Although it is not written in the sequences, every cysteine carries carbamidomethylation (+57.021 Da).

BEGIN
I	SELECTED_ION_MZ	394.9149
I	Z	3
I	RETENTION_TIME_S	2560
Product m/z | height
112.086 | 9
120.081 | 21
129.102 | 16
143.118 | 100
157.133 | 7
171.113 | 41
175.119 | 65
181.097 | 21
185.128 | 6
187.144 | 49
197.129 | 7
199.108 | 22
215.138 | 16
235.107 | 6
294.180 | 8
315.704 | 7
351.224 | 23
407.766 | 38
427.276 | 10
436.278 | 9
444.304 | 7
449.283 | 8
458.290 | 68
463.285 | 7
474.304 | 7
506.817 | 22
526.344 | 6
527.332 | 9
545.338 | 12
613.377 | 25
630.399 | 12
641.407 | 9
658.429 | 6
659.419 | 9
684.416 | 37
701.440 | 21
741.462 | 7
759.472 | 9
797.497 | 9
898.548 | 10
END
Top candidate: GLPTLASVLRR [99%]
Formula: C52H95N17O14
Precursor neutral mass: 1181.723 Da
Annotation:
112.09 → imm R-NH3
143.12 → a2
157.13 → int(LA-CO)
171.11 → b2
175.12 → y1
181.10 → int(PT-H2O)
185.13 → int(LA)
187.14 → int(TL-CO)
197.13 → int(TL-H2O)
199.11 → int(PT)
215.14 → int(TL)
315.70 → y5++
351.22 → y6++
407.77 → y7++
427.28 → y3-NH3
444.30 → y3
449.28 → y8-H2O++
458.29 → y8++
506.82 → y9++
526.34 → y4-NH3
613.38 → y5-NH3
630.40 → y5
684.42 → y6-NH3
701.44 → y6
797.50 → y7-NH3
898.55 → y8-NH3

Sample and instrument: How were the ions fragmented? By HCD. These are synthetic peptides, not a digest.